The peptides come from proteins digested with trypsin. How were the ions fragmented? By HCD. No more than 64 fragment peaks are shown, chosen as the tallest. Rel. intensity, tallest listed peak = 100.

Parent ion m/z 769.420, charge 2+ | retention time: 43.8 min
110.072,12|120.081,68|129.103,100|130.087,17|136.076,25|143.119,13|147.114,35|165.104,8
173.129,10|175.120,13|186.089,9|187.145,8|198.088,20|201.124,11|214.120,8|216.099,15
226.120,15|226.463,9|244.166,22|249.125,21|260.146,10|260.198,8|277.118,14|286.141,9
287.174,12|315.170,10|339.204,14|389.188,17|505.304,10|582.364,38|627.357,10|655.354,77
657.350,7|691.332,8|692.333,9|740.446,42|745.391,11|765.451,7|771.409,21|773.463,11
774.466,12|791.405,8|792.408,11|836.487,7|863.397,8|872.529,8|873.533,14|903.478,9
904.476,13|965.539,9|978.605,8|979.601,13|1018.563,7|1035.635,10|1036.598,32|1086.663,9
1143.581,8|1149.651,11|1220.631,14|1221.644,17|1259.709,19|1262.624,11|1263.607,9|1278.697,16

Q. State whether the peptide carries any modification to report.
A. No.

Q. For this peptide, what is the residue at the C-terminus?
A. That is lysine (K).

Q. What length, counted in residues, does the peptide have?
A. 14 residues.

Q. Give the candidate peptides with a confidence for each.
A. {"MKEIAEAFLGTTVK": "99%"}

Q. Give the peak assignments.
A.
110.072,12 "?"|120.081,68 "immonium F"|129.103,100 "y1-H2O"|130.087,17 "y1-NH3"|136.076,25 "?"|143.119,13 "?"|147.114,35 "y1"|165.104,8 "?"
173.129,10 "?"|175.120,13 "?"|186.089,9 "?"|187.145,8 "?"|198.088,20 "?"|201.124,11 "?"|214.120,8 "?"|216.099,15 "?"
226.120,15 "?"|226.463,9 "?"|244.166,22 "?"|249.125,21 "?"|260.146,10 "b2"|260.198,8 "?"|277.118,14 "?"|286.141,9 "?"
287.174,12 "?"|315.170,10 "?"|339.204,14 "?"|389.188,17 "b3"|505.304,10 "y5"|582.364,38 "?"|627.357,10 "?"|655.354,77 "?"
657.350,7 "?"|691.332,8 "?"|692.333,9 "?"|740.446,42 "?"|745.391,11 "?"|765.451,7 "y7"|771.409,21 "?"|773.463,11 "?"
774.466,12 "?"|791.405,8 "?"|792.408,11 "?"|836.487,7 "y8"|863.397,8 "?"|872.529,8 "?"|873.533,14 "?"|903.478,9 "?"
904.476,13 "?"|965.539,9 "y9"|978.605,8 "?"|979.601,13 "?"|1018.563,7 "y10-H2O"|1035.635,10 "?"|1036.598,32 "?"|1086.663,9 "?"
1143.581,8 "?"|1149.651,11 "y11"|1220.631,14 "?"|1221.644,17 "?"|1259.709,19 "?"|1262.624,11 "?"|1263.607,9 "?"|1278.697,16 "y12"

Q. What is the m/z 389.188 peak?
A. Identity of m/z 389.188: b3 - the first 3 residues (MKE), charge 1+.